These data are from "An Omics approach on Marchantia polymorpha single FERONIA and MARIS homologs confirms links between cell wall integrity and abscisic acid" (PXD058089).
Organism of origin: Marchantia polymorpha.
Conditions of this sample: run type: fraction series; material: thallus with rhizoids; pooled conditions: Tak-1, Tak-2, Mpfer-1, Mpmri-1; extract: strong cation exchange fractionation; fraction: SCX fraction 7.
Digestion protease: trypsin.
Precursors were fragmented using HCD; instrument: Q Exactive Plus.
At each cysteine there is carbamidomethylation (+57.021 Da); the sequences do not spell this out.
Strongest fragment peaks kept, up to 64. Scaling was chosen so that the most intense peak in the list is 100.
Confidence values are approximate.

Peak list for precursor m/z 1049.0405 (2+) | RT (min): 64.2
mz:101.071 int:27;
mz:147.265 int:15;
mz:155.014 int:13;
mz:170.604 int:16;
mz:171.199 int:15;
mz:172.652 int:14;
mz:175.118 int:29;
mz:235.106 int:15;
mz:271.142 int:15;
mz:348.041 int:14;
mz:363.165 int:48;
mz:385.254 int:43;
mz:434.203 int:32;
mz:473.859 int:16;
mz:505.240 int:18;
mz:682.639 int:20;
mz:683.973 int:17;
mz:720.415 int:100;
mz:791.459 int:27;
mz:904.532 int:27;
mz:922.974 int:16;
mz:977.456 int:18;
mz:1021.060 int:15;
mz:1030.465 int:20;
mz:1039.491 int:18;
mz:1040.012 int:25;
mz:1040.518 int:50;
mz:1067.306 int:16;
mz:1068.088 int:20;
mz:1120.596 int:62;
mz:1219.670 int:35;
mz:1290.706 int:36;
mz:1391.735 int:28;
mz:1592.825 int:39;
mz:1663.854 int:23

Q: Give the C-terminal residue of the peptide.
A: R (arginine).

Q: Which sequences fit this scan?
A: {"AYQAASNTAVTDLAPTHPIR": "99%"}

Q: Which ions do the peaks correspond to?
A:
101.071	Imm-Q
175.118	y1
235.106	b2
363.165	b3
385.254	y3
434.203	b4
505.240	b5
720.415	y6
791.459	y7
904.532	y8
922.974	y18-18^2
977.456	b10
1040.518	precursor-17^2
1120.596	y10
1219.670	y11
1290.706	y12
1592.825	y15
1663.854	y16